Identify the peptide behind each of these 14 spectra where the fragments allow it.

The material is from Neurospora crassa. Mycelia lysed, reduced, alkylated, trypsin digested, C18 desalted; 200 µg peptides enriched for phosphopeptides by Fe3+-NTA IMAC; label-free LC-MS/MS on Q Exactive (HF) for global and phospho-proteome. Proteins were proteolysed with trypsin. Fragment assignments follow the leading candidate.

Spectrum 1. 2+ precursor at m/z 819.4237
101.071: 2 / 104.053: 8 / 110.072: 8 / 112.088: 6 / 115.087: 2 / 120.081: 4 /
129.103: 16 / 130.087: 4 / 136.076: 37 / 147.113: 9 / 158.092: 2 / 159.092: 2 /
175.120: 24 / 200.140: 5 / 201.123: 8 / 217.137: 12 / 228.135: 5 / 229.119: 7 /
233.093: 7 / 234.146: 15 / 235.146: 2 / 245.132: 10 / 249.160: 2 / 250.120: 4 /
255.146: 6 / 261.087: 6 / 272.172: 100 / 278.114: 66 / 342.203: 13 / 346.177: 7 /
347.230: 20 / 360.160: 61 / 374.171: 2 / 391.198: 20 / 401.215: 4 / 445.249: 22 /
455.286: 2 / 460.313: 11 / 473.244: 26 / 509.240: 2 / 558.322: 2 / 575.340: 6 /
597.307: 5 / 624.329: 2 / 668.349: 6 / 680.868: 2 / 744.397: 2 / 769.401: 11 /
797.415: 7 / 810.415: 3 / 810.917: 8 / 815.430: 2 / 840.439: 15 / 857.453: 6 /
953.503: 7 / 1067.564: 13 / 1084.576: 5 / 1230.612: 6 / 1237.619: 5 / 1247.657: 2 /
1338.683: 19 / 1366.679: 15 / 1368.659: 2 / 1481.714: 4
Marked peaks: 175.120 -> y1 +R, 272.172 -> y2 +P, 401.215 -> y3 +E, 857.453 -> y8, 1084.576 -> y10 +NL, 1247.657 -> y11 +Y, 624.329 -> y11²⁺, 680.868 -> y12²⁺ +L, 278.114 -> b2 +YN, 391.198 -> b3 +L, 1237.619 -> b11, 1366.679 -> b12 +E, 158.092 -> y1-NH3, 255.146 -> y2-NH3, 597.307 -> y5-NH3, 668.349 -> y6-NH3, 769.401 -> y7-NH3, 840.439 -> y8-NH3, 953.503 -> y9-NH3, 1067.564 -> y10-NH3, 1230.612 -> y11-NH3, 261.087 -> b2-NH3, 374.171 -> b3-NH3, 250.120 -> a2, 1338.683 -> a12, 810.415 -> parent-H2O²⁺, 810.917 -> parent-NH3²⁺, 200.140 -> int(NL-CO), 228.135 -> int(NL), 112.088 -> imm(R-NH3), 136.076 -> imm(Y)
Potential peptides:
- YNLYNLATAGREPR, 0.99
PTMs: none
Share of listed intensity explained: 58%
Protein match: Small ribosomal subunit protein uS4m (NAM9, Q7SA90)
Precursor neutral mass: 1636.833 Da

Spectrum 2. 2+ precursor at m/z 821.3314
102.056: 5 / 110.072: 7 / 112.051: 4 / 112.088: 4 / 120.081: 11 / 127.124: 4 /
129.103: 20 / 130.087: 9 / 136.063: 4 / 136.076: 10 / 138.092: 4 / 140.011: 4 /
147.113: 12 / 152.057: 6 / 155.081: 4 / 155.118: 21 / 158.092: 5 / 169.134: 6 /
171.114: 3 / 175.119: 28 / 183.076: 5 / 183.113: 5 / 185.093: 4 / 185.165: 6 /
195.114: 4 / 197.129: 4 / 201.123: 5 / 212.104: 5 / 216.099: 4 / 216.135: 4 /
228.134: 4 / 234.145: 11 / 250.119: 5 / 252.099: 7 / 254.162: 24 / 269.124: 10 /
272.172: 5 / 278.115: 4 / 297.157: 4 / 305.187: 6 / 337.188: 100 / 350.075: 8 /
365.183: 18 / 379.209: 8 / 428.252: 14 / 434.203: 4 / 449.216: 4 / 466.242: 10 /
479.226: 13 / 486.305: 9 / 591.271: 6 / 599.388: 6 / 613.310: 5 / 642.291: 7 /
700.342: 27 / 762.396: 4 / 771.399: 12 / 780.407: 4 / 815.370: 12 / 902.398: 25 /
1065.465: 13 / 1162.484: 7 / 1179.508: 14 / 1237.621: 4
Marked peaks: 175.119 -> y1 +R, 379.209 -> y3 +GF, 466.242 -> y4 +S, 613.310 -> y5 +F, 700.342 -> y6 +S, 815.370 -> y7 +D, 902.398 -> y8 +S, 1065.465 -> y9 +Y, 1179.508 -> y10 +N, 183.076 -> b2 +(pyro)-QA, 350.075 -> b3 +S(ph), 158.092 -> y1-NH3, 449.216 -> y4-NH3, 1162.484 -> y10-NH3, 252.099 -> b3-H3PO4, 365.183 -> b4-H3PO4, 479.226 -> b5-H3PO4, 642.291 -> b6-H3PO4, 155.081 -> a2, 112.088 -> imm(R-NH3), 120.081 -> imm(F), 136.076 -> imm(Y)
Potential peptides:
- (pyro)-QAS(ph)INYSDSFSGFR, 0.99
PTMs: cyclisation to pyroglutamate on the N-terminus and phosphorylation on S3
Share of listed intensity explained: 39%
Protein match: Transcription factor TamA (NCU05994, V5IKT2)
Precursor neutral mass: 1640.648 Da

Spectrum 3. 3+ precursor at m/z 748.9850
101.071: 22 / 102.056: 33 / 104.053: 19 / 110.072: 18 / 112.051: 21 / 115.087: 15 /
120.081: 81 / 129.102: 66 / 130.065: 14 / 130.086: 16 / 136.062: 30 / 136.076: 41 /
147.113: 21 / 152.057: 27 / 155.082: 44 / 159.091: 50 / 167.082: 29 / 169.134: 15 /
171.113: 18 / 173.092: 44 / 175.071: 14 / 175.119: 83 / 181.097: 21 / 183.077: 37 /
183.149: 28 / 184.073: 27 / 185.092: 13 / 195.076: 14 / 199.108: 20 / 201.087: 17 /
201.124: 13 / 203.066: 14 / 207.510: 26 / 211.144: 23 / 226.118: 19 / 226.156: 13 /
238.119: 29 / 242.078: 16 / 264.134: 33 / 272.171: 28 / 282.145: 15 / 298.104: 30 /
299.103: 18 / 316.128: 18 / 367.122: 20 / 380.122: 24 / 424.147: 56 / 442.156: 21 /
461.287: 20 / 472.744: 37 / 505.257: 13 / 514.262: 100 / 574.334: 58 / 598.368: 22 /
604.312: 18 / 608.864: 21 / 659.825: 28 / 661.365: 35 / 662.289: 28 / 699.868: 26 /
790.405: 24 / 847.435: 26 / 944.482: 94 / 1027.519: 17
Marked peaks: 175.119 -> y1 +R, 461.287 -> y4 +ASK, 661.365 -> y6 +AE, 790.405 -> y7 +E, 847.435 -> y8 +G, 944.482 -> y9 +P, 472.744 -> y9²⁺, 201.087 -> b2 +EA, 1027.519 -> y10-H3PO4, 514.262 -> y10-H3PO4²⁺, 183.077 -> b2-H2O, 298.104 -> b3-H2O, 442.156 -> b5-H2O, 102.056 -> a1, 173.092 -> a2, 155.082 -> int(PG), 171.113 -> int(PT-CO), 175.071 -> int(DS-CO), 181.097 -> int(PT-H2O), 199.108 -> int(PT), 203.066 -> int(DS), 316.128 -> int(WE), 380.122 -> int(PTT(ph)), 120.081 -> imm(F), 159.091 -> imm(W)
Potential peptides:
- EADSGFWEPTT(ph)PGEAEASKR, 0.90
PTMs: phosphorylation on T11
Share of listed intensity explained: 49%
Protein match: BTB domain-containing protein (NCU08847, V5INL1)
Precursor neutral mass: 2243.933 Da

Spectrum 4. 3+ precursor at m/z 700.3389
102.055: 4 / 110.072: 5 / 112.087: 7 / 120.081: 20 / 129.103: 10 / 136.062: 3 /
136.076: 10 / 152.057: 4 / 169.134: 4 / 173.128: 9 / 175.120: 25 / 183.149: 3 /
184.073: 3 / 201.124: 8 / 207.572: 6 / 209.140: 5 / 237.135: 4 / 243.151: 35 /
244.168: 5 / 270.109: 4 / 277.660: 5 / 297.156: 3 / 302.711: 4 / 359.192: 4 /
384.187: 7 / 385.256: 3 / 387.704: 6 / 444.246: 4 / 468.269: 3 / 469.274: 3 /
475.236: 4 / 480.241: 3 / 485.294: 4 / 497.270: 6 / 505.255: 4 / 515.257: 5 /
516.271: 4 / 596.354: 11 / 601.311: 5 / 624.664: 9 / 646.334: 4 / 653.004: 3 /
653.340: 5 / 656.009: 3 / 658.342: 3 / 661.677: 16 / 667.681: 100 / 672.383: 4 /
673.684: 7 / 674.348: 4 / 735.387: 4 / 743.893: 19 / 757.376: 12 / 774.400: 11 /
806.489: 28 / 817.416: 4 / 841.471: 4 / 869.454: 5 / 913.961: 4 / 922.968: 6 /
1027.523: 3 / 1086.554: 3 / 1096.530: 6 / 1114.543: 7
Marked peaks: 175.120 -> y1 +R, 485.294 -> y4 +PGR, 243.151 -> y4²⁺, 515.257 -> b5, 869.454 -> b9, 1027.523 -> b11 +TG, 1114.543 -> b12 +S, 468.269 -> y4-NH3, 277.660 -> y5-H3PO4²⁺, 359.192 -> y6-H3PO4²⁺, 774.400 -> y7-H3PO4, 387.704 -> y7-H3PO4²⁺, 444.246 -> y8-H3PO4²⁺, 516.271 -> y10-H3PO4²⁺, 743.893 -> y15-H3PO4²⁺, 270.109 -> b3-H2O, 505.255 -> b11-H2O²⁺, 1096.530 -> b12-H2O, 913.961 -> b19-H3PO4²⁺, 102.055 -> a1, 1086.554 -> a12, 667.681 -> parent-H3PO4³⁺, 173.128 -> int(SI-CO), 201.124 -> int(SI), 112.087 -> imm(R-NH3), 136.076 -> imm(Y)
Potential peptides:
- EGTARPVSATGSIGYS(ph)PGRR, 0.99
PTMs: phosphorylation on S16
Share of listed intensity explained: 55%
Protein match: Zinc finger PHD-type domain-containing protein (NCU09388, Q7SCV6)
Precursor neutral mass: 2097.995 Da

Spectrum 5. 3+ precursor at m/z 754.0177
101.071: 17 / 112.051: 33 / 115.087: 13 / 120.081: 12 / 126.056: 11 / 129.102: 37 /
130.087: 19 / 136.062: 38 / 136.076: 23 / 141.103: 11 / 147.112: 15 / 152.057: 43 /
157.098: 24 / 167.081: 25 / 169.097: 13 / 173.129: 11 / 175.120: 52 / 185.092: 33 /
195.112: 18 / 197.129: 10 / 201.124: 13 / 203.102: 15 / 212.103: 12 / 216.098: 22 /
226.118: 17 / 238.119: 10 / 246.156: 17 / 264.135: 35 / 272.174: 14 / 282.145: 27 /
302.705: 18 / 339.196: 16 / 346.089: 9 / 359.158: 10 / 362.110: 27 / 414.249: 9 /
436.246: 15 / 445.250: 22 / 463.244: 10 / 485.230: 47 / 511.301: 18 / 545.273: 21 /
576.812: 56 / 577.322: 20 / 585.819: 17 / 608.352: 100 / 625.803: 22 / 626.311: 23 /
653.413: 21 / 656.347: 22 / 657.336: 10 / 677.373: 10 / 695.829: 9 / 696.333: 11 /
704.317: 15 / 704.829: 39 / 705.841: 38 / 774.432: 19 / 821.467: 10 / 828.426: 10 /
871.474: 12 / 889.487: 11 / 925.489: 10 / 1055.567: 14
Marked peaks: 175.120 -> y1 +R, 246.156 -> y2 +A, 414.249 -> y4 +PA, 511.301 -> y5 +P, 608.352 -> y6 +P, 485.230 -> y9²⁺ +PPS(ph), 625.803 -> y12²⁺ +PPS, 203.102 -> b2 +TT, 677.373 -> y7-H3PO4, 339.196 -> y7-H3PO4²⁺, 774.432 -> y8-H3PO4, 871.474 -> y9-H3PO4, 436.246 -> y9-H3PO4²⁺, 1055.567 -> y11-H3PO4, 576.812 -> y12-H3PO4²⁺, 185.092 -> b2-H2O, 359.158 -> b4-H2O, 264.135 -> int(PPS-H2O), 282.145 -> int(PPS), 362.110 -> int(PPS(ph)), 101.071 -> imm(Q)
Potential peptides:
- TTSSMSISSQPPSPPS(ph)PPPAAR, 0.95
PTMs: phosphorylation on S16
Share of listed intensity explained: 42%
Protein match: Sugar isomerase (NCU10063, Q7S049)
Precursor neutral mass: 2259.031 Da

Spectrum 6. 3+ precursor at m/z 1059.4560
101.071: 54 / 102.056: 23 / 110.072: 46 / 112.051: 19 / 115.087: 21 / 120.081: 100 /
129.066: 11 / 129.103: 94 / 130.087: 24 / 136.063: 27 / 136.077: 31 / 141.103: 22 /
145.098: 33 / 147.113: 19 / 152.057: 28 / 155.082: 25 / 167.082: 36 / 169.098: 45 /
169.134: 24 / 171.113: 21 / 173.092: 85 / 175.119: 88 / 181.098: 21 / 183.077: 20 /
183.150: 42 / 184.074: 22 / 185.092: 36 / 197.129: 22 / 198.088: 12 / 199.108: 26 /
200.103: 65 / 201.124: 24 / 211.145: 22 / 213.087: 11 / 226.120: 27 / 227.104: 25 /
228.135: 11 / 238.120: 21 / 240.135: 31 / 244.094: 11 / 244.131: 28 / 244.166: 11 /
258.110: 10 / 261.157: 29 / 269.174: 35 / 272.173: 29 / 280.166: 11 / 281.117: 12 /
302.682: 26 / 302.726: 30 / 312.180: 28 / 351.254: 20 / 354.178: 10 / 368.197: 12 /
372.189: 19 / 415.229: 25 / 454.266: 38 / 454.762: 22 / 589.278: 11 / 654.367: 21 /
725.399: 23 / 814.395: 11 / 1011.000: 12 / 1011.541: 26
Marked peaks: 175.119 -> y1 +R, 312.180 -> y2 +H, 654.367 -> y6, 725.399 -> y7 +A, 173.092 -> b2 +TA, 244.131 -> b3 +A, 372.189 -> b4 +Q, 155.082 -> b2-H2O, 226.120 -> b3-H2O, 354.178 -> b4-H2O, 145.098 -> a2, 101.071 -> imm(Q), 110.072 -> imm(H), 120.081 -> imm(F)
Potential peptides:
- TAAQFSVS(ph)PSTFQS(ph)PISSSSFM(ox)ASALAHR, 0.10
- TAAQFSVSPSTFQS(ph)PIS(ph)SSSFM(ox)ASALAHR, 0.05
- TAAQFSVS(ph)PSTFQSPIS(ph)SSSFM(ox)ASALAHR, 0.05
- TAAQFSVSPSTFQS(ph)PISS(ph)SSFM(ox)ASALAHR, 0.05
The fragments leave the site open.
Precursor neutral mass: 3175.346 Da

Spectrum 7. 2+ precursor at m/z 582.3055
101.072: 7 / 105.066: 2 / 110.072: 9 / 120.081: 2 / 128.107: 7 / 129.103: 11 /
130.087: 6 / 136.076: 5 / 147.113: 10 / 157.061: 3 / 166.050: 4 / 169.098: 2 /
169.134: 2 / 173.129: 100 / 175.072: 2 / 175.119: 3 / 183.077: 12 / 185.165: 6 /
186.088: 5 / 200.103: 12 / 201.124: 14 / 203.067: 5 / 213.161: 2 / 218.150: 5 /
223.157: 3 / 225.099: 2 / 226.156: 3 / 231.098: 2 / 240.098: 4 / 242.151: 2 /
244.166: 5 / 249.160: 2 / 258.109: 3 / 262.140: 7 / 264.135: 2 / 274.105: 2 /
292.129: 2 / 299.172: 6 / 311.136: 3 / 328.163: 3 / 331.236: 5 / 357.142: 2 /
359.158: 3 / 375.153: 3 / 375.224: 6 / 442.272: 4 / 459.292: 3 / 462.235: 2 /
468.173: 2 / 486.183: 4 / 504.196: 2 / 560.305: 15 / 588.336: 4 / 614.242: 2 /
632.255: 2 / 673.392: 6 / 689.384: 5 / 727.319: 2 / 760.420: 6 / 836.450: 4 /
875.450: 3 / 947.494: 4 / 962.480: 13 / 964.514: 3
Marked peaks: 147.113 -> y1 +K, 262.140 -> y2 +D, 375.224 -> y3 +L, 560.305 -> y5 +GQ, 673.392 -> y6 +I, 836.450 -> y7 +Y, 964.514 -> y8 +Q, 200.103 -> b2 +AQ, 328.163 -> b3 +Q, 129.103 -> y1-H2O, 130.087 -> y1-NH3, 183.077 -> b2-NH3, 311.136 -> b3-NH3, 299.172 -> int(IGQ), 462.235 -> int(QYIG), 101.072 -> imm(Q), 136.076 -> imm(Y)
Potential peptides:
- AQQYIGQLDK, 0.99
PTMs: none
Share of listed intensity explained: 29%
Protein match: Protein yop-1 (yop-1, Q871R7)
Precursor neutral mass: 1162.596 Da

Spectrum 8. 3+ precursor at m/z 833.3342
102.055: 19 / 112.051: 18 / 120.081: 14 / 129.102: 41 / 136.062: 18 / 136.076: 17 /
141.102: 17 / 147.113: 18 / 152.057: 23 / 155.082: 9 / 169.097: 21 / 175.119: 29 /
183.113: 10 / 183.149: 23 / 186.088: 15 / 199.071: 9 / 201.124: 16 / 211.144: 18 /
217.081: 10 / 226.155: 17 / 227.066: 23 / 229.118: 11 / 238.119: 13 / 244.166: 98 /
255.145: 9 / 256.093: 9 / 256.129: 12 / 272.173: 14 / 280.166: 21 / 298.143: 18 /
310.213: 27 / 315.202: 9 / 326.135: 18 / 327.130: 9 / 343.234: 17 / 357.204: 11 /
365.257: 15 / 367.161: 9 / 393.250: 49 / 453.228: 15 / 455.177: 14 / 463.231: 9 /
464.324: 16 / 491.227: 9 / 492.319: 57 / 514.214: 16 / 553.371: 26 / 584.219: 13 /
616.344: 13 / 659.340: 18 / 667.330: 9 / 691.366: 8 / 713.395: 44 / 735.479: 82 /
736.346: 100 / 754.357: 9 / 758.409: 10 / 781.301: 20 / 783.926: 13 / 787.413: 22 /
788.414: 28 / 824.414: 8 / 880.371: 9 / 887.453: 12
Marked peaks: 175.119 -> y1 +R, 272.173 -> y2 +P, 616.344 -> y6, 713.395 -> y7 +P, 357.204 -> y7²⁺, 255.145 -> y2-NH3, 824.414 -> y8-H2O, 256.093 -> b3-H2O, 102.055 -> imm(E), 136.076 -> imm(Y)
Potential peptides:
- GSEYDGSEYGSES(ph)DLEPSGLSPR, 0.20
- GSEY(ph)DGSEYGSESDLEPSGLSPR, 0.10
- GSEYDGSEY(ph)GSESDLEPSGLSPR, 0.10
- GSEYDGSEYGS(ph)ESDLEPSGLSPR, 0.10
The fragments leave the site open.
Precursor neutral mass: 2496.981 Da

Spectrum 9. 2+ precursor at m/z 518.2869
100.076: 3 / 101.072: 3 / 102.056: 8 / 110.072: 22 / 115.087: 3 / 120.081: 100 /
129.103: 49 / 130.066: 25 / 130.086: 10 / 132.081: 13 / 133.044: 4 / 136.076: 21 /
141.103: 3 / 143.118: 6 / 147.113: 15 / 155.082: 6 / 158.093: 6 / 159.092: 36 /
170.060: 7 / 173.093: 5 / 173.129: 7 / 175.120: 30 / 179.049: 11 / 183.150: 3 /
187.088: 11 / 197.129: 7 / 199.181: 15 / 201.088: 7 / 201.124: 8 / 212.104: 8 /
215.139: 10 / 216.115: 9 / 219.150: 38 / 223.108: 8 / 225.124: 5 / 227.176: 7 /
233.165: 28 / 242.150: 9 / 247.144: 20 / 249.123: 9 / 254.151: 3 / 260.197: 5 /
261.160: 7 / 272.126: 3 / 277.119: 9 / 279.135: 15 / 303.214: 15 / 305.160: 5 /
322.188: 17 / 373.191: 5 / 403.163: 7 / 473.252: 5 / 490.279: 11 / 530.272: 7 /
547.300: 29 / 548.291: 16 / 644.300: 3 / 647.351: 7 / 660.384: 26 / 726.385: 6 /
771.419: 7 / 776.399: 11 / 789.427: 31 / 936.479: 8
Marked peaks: 175.120 -> y1 +R, 322.188 -> y2 +F, 490.279 -> y4 +PA, 547.300 -> y5 +G, 660.384 -> y6 +L, 789.427 -> y7 +E, 247.144 -> b2 +VF, 158.093 -> y1-NH3, 305.160 -> y2-NH3, 473.252 -> y4-NH3, 530.272 -> y5-NH3, 771.419 -> y7-H2O, 219.150 -> a2, 373.191 -> int(GPAF), 102.056 -> imm(E), 120.081 -> imm(F)
Potential peptides:
- VFELGPAFR, 0.99
PTMs: none
Share of listed intensity explained: 40%
Protein match: Lysyl-tRNA synthetase (NCU00931, V5IRA4)
Precursor neutral mass: 1034.559 Da

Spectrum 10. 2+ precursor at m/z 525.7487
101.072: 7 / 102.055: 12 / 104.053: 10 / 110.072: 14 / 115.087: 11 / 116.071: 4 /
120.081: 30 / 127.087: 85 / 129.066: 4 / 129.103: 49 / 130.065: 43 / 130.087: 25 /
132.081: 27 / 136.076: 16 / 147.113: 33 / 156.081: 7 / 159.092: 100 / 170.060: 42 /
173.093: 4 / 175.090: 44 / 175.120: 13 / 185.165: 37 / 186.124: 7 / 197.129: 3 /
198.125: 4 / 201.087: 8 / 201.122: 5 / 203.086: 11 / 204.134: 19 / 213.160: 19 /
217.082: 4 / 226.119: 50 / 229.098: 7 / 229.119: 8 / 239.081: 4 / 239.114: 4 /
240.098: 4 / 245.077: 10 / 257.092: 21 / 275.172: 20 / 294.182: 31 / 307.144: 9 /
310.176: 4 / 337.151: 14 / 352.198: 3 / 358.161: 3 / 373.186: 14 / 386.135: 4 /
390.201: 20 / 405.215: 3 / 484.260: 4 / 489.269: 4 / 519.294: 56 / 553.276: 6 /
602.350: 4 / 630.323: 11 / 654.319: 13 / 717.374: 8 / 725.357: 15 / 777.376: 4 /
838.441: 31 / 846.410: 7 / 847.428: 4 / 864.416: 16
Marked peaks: 147.113 -> y1 +K, 294.182 -> y2 +F, 519.294 -> y4 +PQ, 777.376 -> y6 +EE, 864.416 -> y7 +S, 129.103 -> y1-H2O, 130.087 -> y1-NH3, 405.215 -> y3-NH3, 630.323 -> y5-H2O, 373.186 -> int(PQF), 101.072 -> imm(Q), 102.055 -> imm(E), 120.081 -> imm(F), 159.092 -> imm(W)
Potential peptides:
- WSEEPQFK, 0.99
PTMs: none
Share of listed intensity explained: 35%
Protein match: Thioredoxin II (NCU06556, F5HBN4)
Precursor neutral mass: 1049.483 Da

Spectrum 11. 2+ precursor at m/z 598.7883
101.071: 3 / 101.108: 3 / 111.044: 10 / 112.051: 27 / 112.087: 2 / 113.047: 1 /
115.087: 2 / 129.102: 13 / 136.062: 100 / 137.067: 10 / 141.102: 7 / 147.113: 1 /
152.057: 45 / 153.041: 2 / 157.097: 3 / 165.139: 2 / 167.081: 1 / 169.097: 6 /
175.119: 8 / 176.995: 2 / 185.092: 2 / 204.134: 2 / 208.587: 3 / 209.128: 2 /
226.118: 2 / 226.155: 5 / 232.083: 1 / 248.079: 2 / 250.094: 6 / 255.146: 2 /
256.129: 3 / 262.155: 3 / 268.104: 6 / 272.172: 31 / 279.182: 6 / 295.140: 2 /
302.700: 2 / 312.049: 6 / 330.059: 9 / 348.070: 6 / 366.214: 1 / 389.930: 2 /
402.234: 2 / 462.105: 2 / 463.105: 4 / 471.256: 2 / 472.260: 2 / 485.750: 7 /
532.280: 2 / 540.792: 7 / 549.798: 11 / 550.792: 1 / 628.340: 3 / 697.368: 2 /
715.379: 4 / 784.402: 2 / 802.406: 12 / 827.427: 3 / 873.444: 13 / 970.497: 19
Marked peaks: 175.119 -> y1 +R, 272.172 -> y2 +P, 226.155 -> b2 +KP, 471.256 -> b5 +ASS, 255.146 -> y2-NH3, 628.340 -> y6-H3PO4, 715.379 -> y7-H3PO4, 802.406 -> y8-H3PO4, 873.444 -> y9-H3PO4, 970.497 -> y10-H3PO4, 485.750 -> y10-H3PO4²⁺, 209.128 -> b2-NH3, 279.182 -> b3-H2O, 366.214 -> b4-H2O, 827.427 -> b9-H3PO4, 101.108 -> a1, 549.798 -> parent-H3PO4²⁺, 256.129 -> int(PAS), 112.087 -> imm(R-NH3)
Potential peptides:
- KPASSSTVS(ph)PR, 0.60
- KPASSS(ph)TVSPR, 0.25
- KPASSST(ph)VSPR, 0.10
The fragments leave the site open.
Protein match: ELK domain-containing protein (NCU04826, Q7S6K9)
Precursor neutral mass: 1195.562 Da

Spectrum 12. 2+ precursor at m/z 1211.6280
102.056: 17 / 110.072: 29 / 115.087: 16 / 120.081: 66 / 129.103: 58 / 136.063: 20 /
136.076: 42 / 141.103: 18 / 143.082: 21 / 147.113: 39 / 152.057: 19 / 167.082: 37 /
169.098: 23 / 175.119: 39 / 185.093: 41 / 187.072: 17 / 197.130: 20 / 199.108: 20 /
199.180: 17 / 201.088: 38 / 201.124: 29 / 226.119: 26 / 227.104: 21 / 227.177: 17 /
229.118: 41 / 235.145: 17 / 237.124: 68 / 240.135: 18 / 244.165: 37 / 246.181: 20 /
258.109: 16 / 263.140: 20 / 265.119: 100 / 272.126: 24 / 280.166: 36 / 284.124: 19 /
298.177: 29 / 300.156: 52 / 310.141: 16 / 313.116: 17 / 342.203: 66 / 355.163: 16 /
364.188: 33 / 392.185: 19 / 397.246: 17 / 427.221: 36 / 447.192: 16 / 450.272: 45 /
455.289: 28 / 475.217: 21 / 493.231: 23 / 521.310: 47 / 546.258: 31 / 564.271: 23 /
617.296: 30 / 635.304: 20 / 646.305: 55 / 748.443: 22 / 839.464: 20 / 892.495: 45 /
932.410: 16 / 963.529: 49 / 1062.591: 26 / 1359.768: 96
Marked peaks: 147.113 -> y1 +K, 246.181 -> y2 +V, 450.272 -> y4 +GF, 521.310 -> y5 +A, 748.443 -> y7 +NI, 892.495 -> y9 +GS, 963.529 -> y10 +A, 1062.591 -> y11 +V, 1359.768 -> y14 +PSL, 265.119 -> b2 +TY, 364.188 -> b3 +V, 493.231 -> b4 +E, 564.271 -> b5 +A, 635.304 -> b6 +A, 129.103 -> y1-H2O, 475.217 -> b4-H2O, 546.258 -> b5-H2O, 617.296 -> b6-H2O, 932.410 -> b9-H2O, 237.124 -> a2, 115.087 -> int(AA-CO), 143.082 -> int(AA), 167.082 -> int(PS-H2O), 185.093 -> int(PS), 187.072 -> int(EG), 201.088 -> int(EA), 201.124 -> int(SL), 229.118 -> int(VE), 235.145 -> int(YV-CO), 258.109 -> int(AEG), 263.140 -> int(YV), 272.126 -> int(EAA), 280.166 -> int(LPS-H2O), 298.177 -> int(LPS), 300.156 -> int(VEA), 392.185 -> int(YVE), 397.246 -> int(PSLV), 427.221 -> int(ELPS), 102.056 -> imm(E), 120.081 -> imm(F), 136.076 -> imm(Y)
Potential peptides:
- TYVEAAEGELPSLVAGSNIAGFVK, 0.99
PTMs: none
Share of listed intensity explained: 71%
Protein match: NADP-specific glutamate dehydrogenase (gdh, P00369)
Precursor neutral mass: 2421.241 Da

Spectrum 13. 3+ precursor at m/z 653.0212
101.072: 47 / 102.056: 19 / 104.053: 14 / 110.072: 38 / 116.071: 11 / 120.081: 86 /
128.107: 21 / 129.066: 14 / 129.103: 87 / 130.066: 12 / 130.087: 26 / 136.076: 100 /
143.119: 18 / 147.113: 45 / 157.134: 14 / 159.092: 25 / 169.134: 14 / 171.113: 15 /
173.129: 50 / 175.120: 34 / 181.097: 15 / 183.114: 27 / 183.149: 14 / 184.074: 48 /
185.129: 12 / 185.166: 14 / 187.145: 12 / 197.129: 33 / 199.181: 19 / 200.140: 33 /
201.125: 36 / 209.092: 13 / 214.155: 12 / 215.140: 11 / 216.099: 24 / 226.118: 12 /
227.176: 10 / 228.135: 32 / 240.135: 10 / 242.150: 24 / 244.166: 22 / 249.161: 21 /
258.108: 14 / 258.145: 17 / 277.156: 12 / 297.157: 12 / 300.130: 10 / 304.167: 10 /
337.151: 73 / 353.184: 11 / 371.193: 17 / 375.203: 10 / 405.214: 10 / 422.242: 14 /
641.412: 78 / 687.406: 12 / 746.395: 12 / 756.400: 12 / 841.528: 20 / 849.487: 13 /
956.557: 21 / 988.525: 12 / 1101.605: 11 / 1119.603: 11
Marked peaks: 147.113 -> y1 +K, 244.166 -> y2 +P, 641.412 -> y6, 841.528 -> y8 +SI, 956.557 -> y9 +D, 129.103 -> y1-H2O, 130.087 -> y1-NH3, 1101.605 -> y10-H2O, 209.092 -> b2-H2O, 337.151 -> b3-H2O, 102.056 -> a1, 240.135 -> int(SIG-H2O), 242.150 -> int(IGA), 258.145 -> int(SIG), 353.184 -> int(IQE-H2O), 371.193 -> int(IQE), 101.072 -> imm(Q), 136.076 -> imm(Y)
Potential peptides:
- EPQIQELYDSIGALRPK, 0.90
PTMs: none
Share of listed intensity explained: 41%
Protein match: Vacuolar protein sorting-associated protein 27 (vps27, Q7RZJ2)
Precursor neutral mass: 1956.042 Da

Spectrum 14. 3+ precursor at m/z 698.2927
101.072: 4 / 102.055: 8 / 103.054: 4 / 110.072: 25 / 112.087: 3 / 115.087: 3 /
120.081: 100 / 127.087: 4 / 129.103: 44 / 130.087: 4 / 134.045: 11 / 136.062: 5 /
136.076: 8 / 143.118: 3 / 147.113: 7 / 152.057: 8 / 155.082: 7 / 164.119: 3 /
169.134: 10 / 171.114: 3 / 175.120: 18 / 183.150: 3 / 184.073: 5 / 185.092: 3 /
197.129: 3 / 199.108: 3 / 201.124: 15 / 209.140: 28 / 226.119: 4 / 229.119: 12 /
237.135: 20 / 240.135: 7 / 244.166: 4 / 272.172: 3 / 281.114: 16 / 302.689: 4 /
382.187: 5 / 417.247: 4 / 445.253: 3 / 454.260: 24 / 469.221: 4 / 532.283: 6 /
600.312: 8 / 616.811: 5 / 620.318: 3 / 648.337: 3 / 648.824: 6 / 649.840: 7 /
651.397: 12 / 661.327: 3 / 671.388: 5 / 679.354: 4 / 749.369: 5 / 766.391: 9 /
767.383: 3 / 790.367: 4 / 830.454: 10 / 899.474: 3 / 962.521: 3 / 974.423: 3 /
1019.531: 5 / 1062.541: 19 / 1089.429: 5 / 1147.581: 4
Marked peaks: 175.120 -> y1 +R, 417.247 -> y3 +LE, 532.283 -> y4 +D, 661.327 -> y5 +E, 790.367 -> y6 +E, 974.423 -> y8-H3PO4, 1089.429 -> y9-H3PO4, 102.055 -> imm(E), 112.087 -> imm(R-NH3), 136.076 -> imm(Y)
Potential peptides:
- KYDIEEKDS(ph)DEEDLER, 0.80
- KY(ph)DIEEKDSDEEDLER, 0.10
The fragments leave the site open.
Protein match: Small nucleolar ribonucleoprotein complex subunit (NCU03018, Q7SGZ8)
Precursor neutral mass: 2091.856 Da